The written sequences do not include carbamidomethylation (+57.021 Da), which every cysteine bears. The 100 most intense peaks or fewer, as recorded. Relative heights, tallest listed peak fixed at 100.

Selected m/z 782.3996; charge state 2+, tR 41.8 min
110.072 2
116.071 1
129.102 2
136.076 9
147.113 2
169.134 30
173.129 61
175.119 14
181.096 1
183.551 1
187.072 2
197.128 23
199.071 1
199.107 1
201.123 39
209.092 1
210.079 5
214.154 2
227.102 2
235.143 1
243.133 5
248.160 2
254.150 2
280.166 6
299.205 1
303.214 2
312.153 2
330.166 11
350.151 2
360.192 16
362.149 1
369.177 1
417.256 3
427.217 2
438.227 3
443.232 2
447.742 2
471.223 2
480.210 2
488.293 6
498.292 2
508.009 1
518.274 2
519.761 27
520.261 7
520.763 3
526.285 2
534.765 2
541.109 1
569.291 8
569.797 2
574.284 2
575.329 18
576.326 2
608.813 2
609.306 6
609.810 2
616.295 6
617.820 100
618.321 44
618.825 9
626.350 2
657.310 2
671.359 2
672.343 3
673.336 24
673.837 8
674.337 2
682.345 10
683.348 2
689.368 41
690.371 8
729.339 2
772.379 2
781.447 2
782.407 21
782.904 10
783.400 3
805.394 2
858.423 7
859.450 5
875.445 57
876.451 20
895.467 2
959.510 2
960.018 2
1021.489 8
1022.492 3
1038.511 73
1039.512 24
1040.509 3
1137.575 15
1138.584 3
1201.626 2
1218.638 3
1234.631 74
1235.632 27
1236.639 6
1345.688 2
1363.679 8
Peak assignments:
136.08,imm. Y
169.13,int PV-CO
173.13,a2
175.12,y1
197.13,int PV
199.11,int EP-CO
201.12,b2
209.09,int EP-H2O
227.10,int EP
243.13,int LE
303.21,y2
312.15,b3-H2O
330.17,b3
350.15,int YW
360.19,int PVY
417.26,y3
427.22,b4
438.23,y7^2
488.29,y4
498.29,a5
519.76,y8^2
520.26,y8^2 13C
520.76,y8^2 13C2
526.29,b5
569.29,y9^2
569.80,y9^2 13C
575.33,y5
608.81,y10-H2O^2
609.31,y10-NH3^2
609.81,y10-NH3^2 13C
617.82,y10^2
618.32,y10^2 13C
618.83,y10^2 13C2
671.36,y6-H2O
672.34,y6-NH3
673.34,y11-H2O^2
673.84,y11-H2O^2 13C
674.34,y11-H2O^2 13C2
682.35,y11^2
689.37,y6
690.37,y6 13C
858.42,y7-NH3
1021.49,y8-NH3
1022.49,y8-NH3 13C
1038.51,y8
1039.51,y8 13C
1040.51,y8 13C2
1137.58,y9
1138.58,y9 13C
1234.63,y10
1235.63,y10 13C
1236.64,y10 13C2
1363.68,y11
Putative peptide: SLEPVYWNSANKR (prob. 99%)
Species: Homo sapiens
Order not shown by the fragments: S1-L2

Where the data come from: The material is from Homo sapiens. The method of fragmentation was HCD.